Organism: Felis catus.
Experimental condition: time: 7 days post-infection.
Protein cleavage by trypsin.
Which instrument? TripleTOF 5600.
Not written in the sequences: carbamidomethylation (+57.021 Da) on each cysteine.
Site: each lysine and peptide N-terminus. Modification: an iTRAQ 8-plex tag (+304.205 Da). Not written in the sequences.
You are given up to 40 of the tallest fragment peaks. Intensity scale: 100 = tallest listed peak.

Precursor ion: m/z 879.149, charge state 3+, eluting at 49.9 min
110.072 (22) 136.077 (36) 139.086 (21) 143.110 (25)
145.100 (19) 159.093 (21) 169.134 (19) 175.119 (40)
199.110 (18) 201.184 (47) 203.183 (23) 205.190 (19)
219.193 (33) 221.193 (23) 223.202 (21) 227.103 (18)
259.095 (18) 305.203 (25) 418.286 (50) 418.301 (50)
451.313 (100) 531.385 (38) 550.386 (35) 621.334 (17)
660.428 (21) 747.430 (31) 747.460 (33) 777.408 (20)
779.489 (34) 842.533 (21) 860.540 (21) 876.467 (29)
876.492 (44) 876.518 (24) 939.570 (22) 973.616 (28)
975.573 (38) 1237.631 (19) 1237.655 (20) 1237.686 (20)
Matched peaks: 451.313: y_1 +K | 550.386: y_2 +V | 779.489: y_4 +TQ | 418.301: b_1 +L | 531.385: b_2 +L | 747.460: b_4 +SE | 876.492: b_5 +E | 975.573: b_6 +V | 1237.655: b_8 +FD
Leading candidate: LLSEEVFDFSSGQITQVK
ID confidence: 0.99
Modified residues: only the fixed ones; Formula: C105[13C]14H191N27[15N]2O37; Share of listed intensity explained: 34%; Bond coverage: 9 of 17; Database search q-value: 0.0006; Source protein: Importin N-terminal domain-containing protein (XPO1, A0ABI7VS72); Residues: 173-190; Protein's organism: Felis catus